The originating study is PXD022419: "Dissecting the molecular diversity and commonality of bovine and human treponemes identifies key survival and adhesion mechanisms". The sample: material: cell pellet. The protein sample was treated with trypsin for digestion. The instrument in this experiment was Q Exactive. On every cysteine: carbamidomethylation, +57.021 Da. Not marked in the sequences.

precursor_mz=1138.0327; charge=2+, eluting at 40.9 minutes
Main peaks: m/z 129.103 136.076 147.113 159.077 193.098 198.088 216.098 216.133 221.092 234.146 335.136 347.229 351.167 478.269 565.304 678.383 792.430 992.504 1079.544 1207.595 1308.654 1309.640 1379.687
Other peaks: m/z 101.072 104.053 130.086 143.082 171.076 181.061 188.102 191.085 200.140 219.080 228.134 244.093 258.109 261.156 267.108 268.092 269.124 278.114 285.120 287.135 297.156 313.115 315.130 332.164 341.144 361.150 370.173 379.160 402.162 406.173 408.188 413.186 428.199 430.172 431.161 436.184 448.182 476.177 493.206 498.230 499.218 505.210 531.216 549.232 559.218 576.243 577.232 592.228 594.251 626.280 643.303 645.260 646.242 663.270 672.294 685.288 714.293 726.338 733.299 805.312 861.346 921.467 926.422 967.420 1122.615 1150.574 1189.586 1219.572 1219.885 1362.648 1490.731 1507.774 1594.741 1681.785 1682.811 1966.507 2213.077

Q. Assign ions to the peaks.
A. 101.072 [imm. Q], 104.053 [imm. M], 129.103 [y1-18], 130.086 [y1-17], 136.076 [imm. Y], 147.113 [y1], 159.077 [b2], 188.102 [a3], 191.085 [internal SM-28], 193.098 [internal GY-28], 198.088 [b3-18], 200.140 [internal NI-28], 216.098 [b3], 216.133 [y2-18], 219.080 [internal SM], 221.092 [internal GY], 228.134 [internal NI], 234.146 [y2], 244.093 [internal EN], 269.124 [internal SQA-18], 278.114 [internal YN], 287.135 [internal SQA], 315.130 [internal AEN], 332.164 [internal ISM], 335.136 [internal GYN], 347.229 [y3], 351.167 [a4], 361.150 [b4-18], 379.160 [b4], 402.162 [internal SAEN], 406.173 [internal AGYN], 436.184 [internal GYNT], 476.177 [b5-17], 478.269 [y4], 493.206 [b5], 565.304 [y5], 576.243 [b6-18], 577.232 [b6-17], 594.251 [b6], 663.270 [b7-18], 678.383 [y6], 792.430 [y7], 921.467 [y8], 967.420 [b10], 992.504 [y9], 1079.544 [y10], 1150.574 [y11], 1189.586 [y12-18], 1207.595 [y12], 1308.654 [y13], 1362.648 [y14-17], 1379.687 [y14], 1490.731 [y15-17], 1681.785 [y17]

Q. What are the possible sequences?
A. SAGYNTSSQATGASAENISMISK (high)

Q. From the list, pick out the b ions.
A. b2, b3, b4, b5, b6 and b10.

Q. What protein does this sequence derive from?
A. TAXI family TRAP transporter solute receptor (HMPREF9195_02351, A0AA87TDX4, Treponema medium), residues 68 to 90.

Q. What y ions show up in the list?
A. y1, y2, y3, y4, y5, y6, y7, y8, y9, y10, y11, y12, y13, y14 and y17.

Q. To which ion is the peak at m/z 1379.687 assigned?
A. At m/z 1379.687 the ion is y14, which denotes the last 14 residues (ATGASAENISMISK), charge 1+.